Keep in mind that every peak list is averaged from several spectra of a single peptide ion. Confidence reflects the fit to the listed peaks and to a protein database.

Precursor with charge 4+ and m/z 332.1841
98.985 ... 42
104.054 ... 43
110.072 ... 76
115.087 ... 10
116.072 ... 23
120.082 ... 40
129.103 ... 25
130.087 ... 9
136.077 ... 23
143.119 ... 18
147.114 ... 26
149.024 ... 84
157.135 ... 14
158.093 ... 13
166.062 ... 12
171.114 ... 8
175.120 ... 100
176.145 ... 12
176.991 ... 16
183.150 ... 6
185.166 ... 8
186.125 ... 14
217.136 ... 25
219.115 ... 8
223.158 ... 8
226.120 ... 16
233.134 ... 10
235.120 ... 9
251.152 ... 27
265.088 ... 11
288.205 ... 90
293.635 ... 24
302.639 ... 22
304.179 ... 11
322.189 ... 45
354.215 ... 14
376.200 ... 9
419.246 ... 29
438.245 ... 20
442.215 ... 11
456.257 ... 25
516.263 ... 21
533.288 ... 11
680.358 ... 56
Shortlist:
#1 ALHPFGGINMIR (prob. 99%)
Share of listed intensity explained: 55%
Fragment matches:
98.985 ... 42 "?"
104.054 ... 43 "Imm-M"
110.072 ... 76 "Imm-H"
115.087 ... 10 "?"
116.072 ... 23 "?"
120.082 ... 40 "Imm-F"
129.103 ... 25 "?"
130.087 ... 9 "?"
136.077 ... 23 "?"
143.119 ... 18 "internal GI-CO"
147.114 ... 26 "?"
149.024 ... 84 "?"
157.135 ... 14 "a2+"
158.093 ... 13 "y1-NH3+"
166.062 ... 12 "?"
171.114 ... 8 "internal GI"
175.120 ... 100 "y1+"
176.145 ... 12 "?"
176.991 ... 16 "?"
183.150 ... 6 "?"
185.166 ... 8 "?"
186.125 ... 14 "?"
217.136 ... 25 "?"
219.115 ... 8 "?"
223.158 ... 8 "internal LH-CO"
226.120 ... 16 "?"
233.134 ... 10 "?"
235.120 ... 9 "internal HP"
251.152 ... 27 "internal LH"
265.088 ... 11 "?"
288.205 ... 90 "y2+"
293.635 ... 24 "?"
302.639 ... 22 "?"
304.179 ... 11 "b3-H2O+"
322.189 ... 45 "b3+"
354.215 ... 14 "?"
376.200 ... 9 "?"
419.246 ... 29 "b4+"
438.245 ... 20 "?"
442.215 ... 11 "?"
456.257 ... 25 "?"
516.263 ... 21 "y4-NH3+"
533.288 ... 11 "y4+"
680.358 ... 56 "b7+"

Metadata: Sample species: Escherichia coli. Fragmentation method: HCD.